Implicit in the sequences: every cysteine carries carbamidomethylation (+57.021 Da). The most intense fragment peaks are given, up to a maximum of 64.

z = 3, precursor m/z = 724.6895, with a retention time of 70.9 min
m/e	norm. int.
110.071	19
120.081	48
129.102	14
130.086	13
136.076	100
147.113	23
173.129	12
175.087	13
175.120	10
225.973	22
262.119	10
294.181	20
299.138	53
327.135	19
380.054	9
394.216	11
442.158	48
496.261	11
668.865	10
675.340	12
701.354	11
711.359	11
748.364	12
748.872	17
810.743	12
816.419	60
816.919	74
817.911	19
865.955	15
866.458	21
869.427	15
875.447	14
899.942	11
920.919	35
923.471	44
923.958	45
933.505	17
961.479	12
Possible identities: {"YYDVPLRPPSDPFEAMFK": 0.90}
Molecular formula: C103H146N22O28S
Monoisotopic mass: 2171.0398 Da
Mass error: +3.2 ppm
Intensity explained: 64%
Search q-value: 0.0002
Precursor neutral mass: 2171.047 Da
Order not fixed by the main ion series: P5-L6, R7-D11, P12-E14, A15-M16
Matched peaks: 120.081: imm(F); 129.102: y1-H2O; 130.086: y1-NH3; 136.076: imm(Y); 147.113: y1; 294.181: y2; 299.138: a2; 327.135: b2; 442.158: b3; 496.261: y4; 711.359: y12^2+; 816.419: y14^2+; 816.919: y14^2+ 13C; 865.955: y15^2+; 866.458: y15^2+ 13C; 869.427: y7; 923.471: y16^2+

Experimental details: Organism: Scophthalmus maximus. Sample details: material: liver lipid droplets; time: 48 hours post-injection; treatment: PBS injection (control). The proteins underwent trypsin digestion. Recorded with HCD fragmentation (instrument: Q Exactive HF).